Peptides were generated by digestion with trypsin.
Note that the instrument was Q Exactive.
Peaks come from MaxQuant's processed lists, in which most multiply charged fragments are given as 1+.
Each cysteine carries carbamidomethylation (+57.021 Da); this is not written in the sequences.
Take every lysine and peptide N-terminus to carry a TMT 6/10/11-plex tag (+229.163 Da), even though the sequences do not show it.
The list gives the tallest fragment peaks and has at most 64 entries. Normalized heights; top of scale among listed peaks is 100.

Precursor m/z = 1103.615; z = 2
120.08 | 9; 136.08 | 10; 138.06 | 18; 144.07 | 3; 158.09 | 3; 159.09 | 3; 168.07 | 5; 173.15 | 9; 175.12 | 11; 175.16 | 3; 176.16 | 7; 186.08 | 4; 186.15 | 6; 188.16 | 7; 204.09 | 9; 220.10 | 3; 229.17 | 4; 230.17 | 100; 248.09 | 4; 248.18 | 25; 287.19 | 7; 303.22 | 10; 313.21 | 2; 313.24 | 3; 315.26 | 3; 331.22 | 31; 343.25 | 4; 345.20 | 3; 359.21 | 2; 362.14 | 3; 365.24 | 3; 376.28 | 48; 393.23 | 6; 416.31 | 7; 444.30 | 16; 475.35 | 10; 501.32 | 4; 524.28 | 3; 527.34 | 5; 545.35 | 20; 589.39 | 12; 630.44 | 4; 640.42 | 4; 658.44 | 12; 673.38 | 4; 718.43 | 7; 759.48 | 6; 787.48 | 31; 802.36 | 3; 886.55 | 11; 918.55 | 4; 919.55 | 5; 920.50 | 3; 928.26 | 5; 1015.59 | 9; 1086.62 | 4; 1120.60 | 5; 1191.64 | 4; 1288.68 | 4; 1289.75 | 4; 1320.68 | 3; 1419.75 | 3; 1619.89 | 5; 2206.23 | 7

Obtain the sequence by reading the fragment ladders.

The neutral mass is 2205.215 Da for the 2+ precursor at m/z 1103.615.

y series, reading in from the C-terminus, initial value water plus a proton (19.018):
y1 376.28: +357.26 = K(+229.16)
y2 475.35: +99.07 = V
y3 589.39: +114.04 = N
y4 718.43: +129.04 = E
y6 918.55: +200.12 = a gap (could be L/I + S, or T + V, in either order)
y8 1120.60: +202.05 = a gap (could be D + S, in either order)
y9 1191.64: +71.04 = A
y10 1320.68: +129.04 = E
y11 1419.75: +99.07 = V
Spacing between the final y ion and MH+: 786.47 = an unresolved gap

b ladder from the N-terminus, baseline proton = 1.007:
b1 331.22: +330.21 = T with the terminal +229.16
b2 444.30: +113.08 = L/I
b3 545.35: +101.05 = T
b4 658.44: +113.09 = L/I
b5 787.48: +129.04 = E
b6 886.55: +99.07 = V
b7 1015.59: +129.04 = E
b8 1086.62: +71.03 = A
b10 1288.68: +202.06 = a gap (could be A + M, or D + S, in either order)

Combined: TLTLEVEA[gap 202.06][gap 200.12]ENVK. These steps give only the mass of each gap. L stands for leucine or isoleucine, which have the same mass.

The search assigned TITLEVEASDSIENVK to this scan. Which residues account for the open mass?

Gap 202.06 -> SD (202.059)
Gap 200.12 -> SI (200.116)
Calculated mass 2205.215 Da; observed 2205.215 Da.

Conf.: 0.99
Peak assignments: 230.17 -> whole tag; 303.22 -> a(1); 331.22 -> b(1); 376.28 -> y(1); 416.31 -> a(2); 444.30 -> b(2); 475.35 -> y(2); 527.34 -> b(3)-H2O; 545.35 -> b(3); 589.39 -> y(3); 630.44 -> a(4); 640.42 -> b(4)-H2O; 658.44 -> b(4); 718.43 -> y(4); 759.48 -> a(5); 787.48 -> b(5); 886.55 -> b(6); 918.55 -> y(6); 1015.59 -> b(7); 1086.62 -> b(8); 1120.60 -> y(8); 1191.64 -> y(9); 1288.68 -> b(10); 1320.68 -> y(10); 1419.75 -> y(11); 2206.23 -> p